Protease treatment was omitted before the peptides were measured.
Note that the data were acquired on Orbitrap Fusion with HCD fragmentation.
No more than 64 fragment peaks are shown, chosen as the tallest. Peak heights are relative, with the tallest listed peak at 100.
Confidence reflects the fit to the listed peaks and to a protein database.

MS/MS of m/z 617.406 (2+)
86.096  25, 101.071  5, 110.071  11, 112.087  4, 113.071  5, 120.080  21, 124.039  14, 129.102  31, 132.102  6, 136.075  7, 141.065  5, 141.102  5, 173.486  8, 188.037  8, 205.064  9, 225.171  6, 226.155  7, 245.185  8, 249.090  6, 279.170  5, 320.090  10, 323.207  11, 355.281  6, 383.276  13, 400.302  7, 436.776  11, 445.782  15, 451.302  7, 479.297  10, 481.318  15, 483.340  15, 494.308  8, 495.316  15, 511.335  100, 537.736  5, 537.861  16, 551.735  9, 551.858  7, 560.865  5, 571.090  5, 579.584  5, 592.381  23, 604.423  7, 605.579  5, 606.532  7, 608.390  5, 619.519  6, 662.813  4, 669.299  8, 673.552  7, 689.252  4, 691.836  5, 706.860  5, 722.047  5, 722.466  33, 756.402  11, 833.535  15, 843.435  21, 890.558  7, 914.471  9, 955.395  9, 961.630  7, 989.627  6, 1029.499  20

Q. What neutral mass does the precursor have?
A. 1232.797 Da, found by subtracting 1.00728 from the m/z and multiplying the difference by 2.

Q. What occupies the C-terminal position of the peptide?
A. L/I, that is, leucine or isoleucine.

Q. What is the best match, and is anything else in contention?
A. {"RLLQPPKGVLL": "confident"}

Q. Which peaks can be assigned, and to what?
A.
- L/I immonium, 86.096
- Q immonium, 101.071
- R-NH3 immonium, 112.087
- y1, 132.102
- y2, 245.185
- int(PPK), 323.207
- a3, 355.281
- b3, 383.276
- b8-H2O++, 436.776
- b8++, 445.782
- int(PPKGV), 479.297
- a4, 483.340
- b4-NH3, 494.308
- b9++, 495.316
- b4, 511.335
- b10++, 551.858
- int(PPKGVL), 592.381
- b5, 608.390
- b7, 833.535
- b8, 890.558
- a9, 961.630
- b9, 989.627

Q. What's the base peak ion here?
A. m/z 511.335 is b4: the first 4 residues (RLLQ), charge 1+.

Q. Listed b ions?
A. b3, b4, b5, b7, b8, b9 and b10.

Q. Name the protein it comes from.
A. Outer mitochondrial transmembrane helix translocase (ATAD1, Q8NBU5), residues 121 to 131.

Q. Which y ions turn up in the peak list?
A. y1 and y2.